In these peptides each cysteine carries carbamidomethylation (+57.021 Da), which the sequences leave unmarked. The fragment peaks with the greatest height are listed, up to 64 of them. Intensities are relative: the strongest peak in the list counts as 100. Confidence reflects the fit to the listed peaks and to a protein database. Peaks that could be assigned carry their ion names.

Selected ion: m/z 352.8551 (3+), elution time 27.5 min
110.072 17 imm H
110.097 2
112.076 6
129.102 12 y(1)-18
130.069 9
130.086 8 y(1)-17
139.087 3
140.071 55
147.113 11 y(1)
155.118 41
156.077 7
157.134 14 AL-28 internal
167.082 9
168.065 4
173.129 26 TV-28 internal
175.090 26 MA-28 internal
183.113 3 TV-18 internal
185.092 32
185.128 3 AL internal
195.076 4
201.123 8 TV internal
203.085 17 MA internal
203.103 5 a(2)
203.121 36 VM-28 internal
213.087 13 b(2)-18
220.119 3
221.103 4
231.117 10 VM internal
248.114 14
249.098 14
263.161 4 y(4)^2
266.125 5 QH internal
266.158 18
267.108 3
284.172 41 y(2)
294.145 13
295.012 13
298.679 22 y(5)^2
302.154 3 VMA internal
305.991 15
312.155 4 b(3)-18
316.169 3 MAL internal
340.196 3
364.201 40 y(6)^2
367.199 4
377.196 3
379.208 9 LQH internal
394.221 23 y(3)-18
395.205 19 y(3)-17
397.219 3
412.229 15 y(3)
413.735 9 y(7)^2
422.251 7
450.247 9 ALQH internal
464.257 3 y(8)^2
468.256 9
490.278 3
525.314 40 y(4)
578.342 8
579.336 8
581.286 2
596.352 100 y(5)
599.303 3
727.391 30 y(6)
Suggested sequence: ETVMALQHK
Posterior probability: 99%
PTMs: none
Intensity explained: 65%

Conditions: Material from Homo sapiens was analysed. Digested with trypsin. Method used for fragmentation: HCD.